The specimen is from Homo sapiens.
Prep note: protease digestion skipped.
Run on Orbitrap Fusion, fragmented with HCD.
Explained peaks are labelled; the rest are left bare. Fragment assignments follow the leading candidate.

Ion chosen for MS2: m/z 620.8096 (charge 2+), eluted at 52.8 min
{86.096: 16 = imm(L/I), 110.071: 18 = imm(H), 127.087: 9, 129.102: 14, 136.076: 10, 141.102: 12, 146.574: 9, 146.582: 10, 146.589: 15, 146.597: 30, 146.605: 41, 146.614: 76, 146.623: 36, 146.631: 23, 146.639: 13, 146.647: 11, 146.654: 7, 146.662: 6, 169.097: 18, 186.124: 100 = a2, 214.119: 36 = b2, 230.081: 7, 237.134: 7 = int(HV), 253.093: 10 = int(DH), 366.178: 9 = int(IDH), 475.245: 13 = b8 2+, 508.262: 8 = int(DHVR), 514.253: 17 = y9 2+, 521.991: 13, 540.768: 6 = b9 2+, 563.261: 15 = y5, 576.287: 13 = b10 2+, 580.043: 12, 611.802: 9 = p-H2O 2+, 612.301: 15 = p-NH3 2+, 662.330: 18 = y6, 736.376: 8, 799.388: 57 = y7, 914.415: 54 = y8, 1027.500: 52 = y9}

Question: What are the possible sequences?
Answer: NVIDHVRDMAA
Conf.: very strong

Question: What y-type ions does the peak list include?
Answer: y5, y6, y7, y8 and y9.

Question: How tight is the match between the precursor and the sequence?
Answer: Using the theoretical m/z of 620.8088, one obtains an error of +1.3 ppm.

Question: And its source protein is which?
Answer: Anaphase-promoting complex subunit 7 (ANAPC7, Q9UJX3), residues 2 to 12.

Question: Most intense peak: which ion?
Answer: Identity of m/z 186.124: a2 - the first 2 residues (NV), charge 1+, minus CO.